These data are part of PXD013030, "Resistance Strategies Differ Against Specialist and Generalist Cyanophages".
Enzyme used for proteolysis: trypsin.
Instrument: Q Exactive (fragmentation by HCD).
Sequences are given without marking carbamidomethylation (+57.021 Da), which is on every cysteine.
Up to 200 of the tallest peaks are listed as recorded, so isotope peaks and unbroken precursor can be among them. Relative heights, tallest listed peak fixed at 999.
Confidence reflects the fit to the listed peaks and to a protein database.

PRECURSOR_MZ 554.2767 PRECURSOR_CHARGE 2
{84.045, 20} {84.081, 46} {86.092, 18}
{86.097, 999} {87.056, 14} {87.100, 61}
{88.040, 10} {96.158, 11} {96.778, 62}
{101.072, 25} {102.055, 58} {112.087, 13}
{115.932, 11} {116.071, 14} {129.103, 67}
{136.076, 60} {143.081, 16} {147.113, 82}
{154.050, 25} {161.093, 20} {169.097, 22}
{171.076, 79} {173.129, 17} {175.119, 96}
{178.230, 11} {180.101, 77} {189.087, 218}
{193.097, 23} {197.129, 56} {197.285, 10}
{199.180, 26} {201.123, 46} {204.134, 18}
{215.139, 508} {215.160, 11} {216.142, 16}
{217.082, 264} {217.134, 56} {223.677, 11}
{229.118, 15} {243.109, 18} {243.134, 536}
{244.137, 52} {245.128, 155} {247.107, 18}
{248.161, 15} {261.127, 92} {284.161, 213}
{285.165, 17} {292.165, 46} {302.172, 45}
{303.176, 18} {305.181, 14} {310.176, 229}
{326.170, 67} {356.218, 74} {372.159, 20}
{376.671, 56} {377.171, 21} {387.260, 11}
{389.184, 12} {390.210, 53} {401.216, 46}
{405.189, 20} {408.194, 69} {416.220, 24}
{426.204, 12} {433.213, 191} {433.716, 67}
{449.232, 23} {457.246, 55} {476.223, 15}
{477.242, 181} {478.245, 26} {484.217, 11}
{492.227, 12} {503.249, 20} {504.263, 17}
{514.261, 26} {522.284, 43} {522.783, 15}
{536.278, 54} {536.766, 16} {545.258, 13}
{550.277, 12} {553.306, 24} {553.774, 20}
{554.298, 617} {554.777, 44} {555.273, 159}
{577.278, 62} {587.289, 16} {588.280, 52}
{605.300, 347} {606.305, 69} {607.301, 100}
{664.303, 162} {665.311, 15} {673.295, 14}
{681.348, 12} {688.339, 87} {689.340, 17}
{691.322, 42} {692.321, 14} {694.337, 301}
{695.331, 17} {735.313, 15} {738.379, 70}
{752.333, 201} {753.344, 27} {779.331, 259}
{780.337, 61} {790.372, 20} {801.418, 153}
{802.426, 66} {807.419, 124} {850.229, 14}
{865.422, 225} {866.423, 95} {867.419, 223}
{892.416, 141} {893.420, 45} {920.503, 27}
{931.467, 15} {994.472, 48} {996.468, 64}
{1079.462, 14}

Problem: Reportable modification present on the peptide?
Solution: Yes - oxidation on M4.

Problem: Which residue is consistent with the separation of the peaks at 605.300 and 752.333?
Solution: Difference 147.033, in line with methionine (M) with oxidation (residue mass 147.035).

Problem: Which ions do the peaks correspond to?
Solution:
ion	m/z
y1	175.119
y3	390.210
y4	477.242
y5	605.300
y6	752.333
y6++	376.671
y7	865.422
y7++	433.213
b2	243.134
b3	356.218
b4	503.249
y2-H2O	285.165
y5-H2O	587.289
y6-CH4SO	688.339
y6-NH3	735.313
y7-CH4SO	801.418
y7-CH4SO++	401.216
a2	215.139
internal LM[Oxidation]	261.127
internal LM[Oxidation]Q	389.184
imm E-H2O	84.045
imm L/I	86.097
imm Q	101.072
imm E	102.055
imm R-NH3	112.087
imm L/I isotope	87.100
a2 isotope	216.142
b2 isotope	244.137
y6++ isotope	377.171
y7++ isotope	433.716
y4 isotope	478.245
y5 isotope	606.305
y6-CH4SO isotope	689.340
y7-CH4SO isotope	802.426
y7 isotope	866.423

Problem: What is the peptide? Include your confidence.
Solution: LELM[Oxidation]QSSQR
Confidence in the match: 0.99

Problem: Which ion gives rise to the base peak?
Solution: The annotation at m/z 86.097 is imm L/I, which stands for the immonium ion of leucine or isoleucine.

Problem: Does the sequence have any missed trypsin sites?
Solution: Missed cleavages: none.